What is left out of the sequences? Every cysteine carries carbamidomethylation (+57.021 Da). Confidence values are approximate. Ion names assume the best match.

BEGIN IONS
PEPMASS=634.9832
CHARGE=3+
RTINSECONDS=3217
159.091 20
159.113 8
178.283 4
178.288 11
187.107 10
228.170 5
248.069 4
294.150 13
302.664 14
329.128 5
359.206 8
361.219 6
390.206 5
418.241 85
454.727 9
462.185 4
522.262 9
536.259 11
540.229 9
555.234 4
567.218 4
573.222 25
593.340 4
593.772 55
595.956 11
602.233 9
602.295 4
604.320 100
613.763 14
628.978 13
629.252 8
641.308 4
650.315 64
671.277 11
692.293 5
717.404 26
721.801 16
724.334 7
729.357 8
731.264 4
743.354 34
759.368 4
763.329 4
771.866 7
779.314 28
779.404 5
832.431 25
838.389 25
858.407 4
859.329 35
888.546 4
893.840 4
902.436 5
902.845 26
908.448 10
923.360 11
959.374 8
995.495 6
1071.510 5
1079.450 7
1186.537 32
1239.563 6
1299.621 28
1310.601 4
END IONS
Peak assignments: 159.091 = imm. W, 228.170 = b2, 294.150 = y5-NH3^2+, 302.664 = y5^2+, 359.206 = y6^2+, 361.219 = y3, 390.206 = b7^2+, 418.241 = y4, 454.727 = b8^2+, 536.259 = b9^2+, 593.340 = b5, 593.772 = b10^2+, 604.320 = y5, 628.978 = p-H2O^3+, 641.308 = b11-H2O^2+, 650.315 = b11^2+, 717.404 = y6, 724.334 = y12^2+, 743.354 = b12^2+, 771.866 = b13^2+, 779.404 = b7, 832.431 = y7, 838.389 = y14^2+, 902.436 = y15^2+, 908.448 = b8, 995.495 = y8, 1071.510 = b9, 1186.537 = b10, 1239.563 = y10, 1299.621 = b11, 1310.601 = y11
Best candidate: VKVEHADEYDLWGSRV
How sure: very strong
Modifications: none
Theoretical neutral mass: 1901.9272 Da
Explained intensity: 67%
Backbone bonds with an ion: 12 of 15
Protein's organism: Escherichia coli
Observed mass: 1901.928 Da
Residues whose order the peaks leave open: V3-E4, S14-V16

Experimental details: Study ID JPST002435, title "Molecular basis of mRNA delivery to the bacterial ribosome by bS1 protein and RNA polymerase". The sample derives from Escherichia coli. The sample: fraction: peptide SEC fraction 11. Peptides were generated by digestion with trypsin. Mass spectrometer used: Orbitrap Fusion Lumos.